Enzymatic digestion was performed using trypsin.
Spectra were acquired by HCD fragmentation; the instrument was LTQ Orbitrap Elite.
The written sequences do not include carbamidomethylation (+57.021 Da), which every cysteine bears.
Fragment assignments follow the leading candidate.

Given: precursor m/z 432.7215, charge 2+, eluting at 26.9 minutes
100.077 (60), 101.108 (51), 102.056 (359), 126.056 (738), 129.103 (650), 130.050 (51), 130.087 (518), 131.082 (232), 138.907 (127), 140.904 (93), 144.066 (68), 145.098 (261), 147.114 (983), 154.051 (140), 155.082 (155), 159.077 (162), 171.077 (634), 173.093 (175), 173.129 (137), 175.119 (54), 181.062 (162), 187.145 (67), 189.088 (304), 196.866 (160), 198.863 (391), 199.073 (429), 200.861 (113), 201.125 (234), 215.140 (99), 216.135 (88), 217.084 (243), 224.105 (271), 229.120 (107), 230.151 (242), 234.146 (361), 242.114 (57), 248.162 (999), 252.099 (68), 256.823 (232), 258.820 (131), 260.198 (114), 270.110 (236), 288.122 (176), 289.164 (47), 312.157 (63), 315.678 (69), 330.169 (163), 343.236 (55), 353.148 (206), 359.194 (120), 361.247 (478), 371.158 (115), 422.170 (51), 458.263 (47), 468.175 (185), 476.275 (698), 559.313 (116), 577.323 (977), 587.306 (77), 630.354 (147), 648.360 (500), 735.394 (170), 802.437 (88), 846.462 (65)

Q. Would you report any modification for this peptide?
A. No, none to report.

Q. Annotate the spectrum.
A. 147.114 [y1 +K]; 248.162 [y2 +T]; 361.247 [y3 +L]; 476.275 [y4 +D]; 577.323 [y5 +T]; 289.164 [y5++]; 648.360 [y6 +A]; 735.394 [y7 +S]; 217.084 [b2 +ES]; 288.122 [b3 +A]; 129.103 [y1-H2O]; 130.087 [y1-NH3]; 230.151 [y2-H2O]; 343.236 [y3-H2O]; 458.263 [y4-H2O]; 559.313 [y5-H2O]; 630.354 [y6-H2O]; 315.678 [y6-H2O++]; 359.194 [y7-H2O++]; 199.073 [b2-H2O]; 270.110 [b3-H2O]; 371.158 [b4-H2O]; 102.056 [a1]; 189.088 [a2]; 131.082 [internal SA-CO]; 145.098 [internal AT-CO]; 155.082 [internal AT-H2O]; 159.077 [internal SA]; 173.093 [internal AT]; 187.145 [internal LT-CO]; 201.125 [internal DL-CO]; 215.140 [internal LT]; 229.120 [internal DL]; 312.157 [internal TDL-H2O]; 330.169 [internal TDL]; 101.108 [K immonium]

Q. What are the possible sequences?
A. ESATDLTK, very high

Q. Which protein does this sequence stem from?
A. Cytochrome b-c1 complex subunit 2, mitochondrial (QCR2, P83782), residues 23 to 30.

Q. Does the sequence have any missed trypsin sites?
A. No, none.

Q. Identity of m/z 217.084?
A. Identity of m/z 217.084: b2 - the first 2 residues (ES), charge 1+.

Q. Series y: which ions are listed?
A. y1, y2, y3, y4, y5, y6 and y7.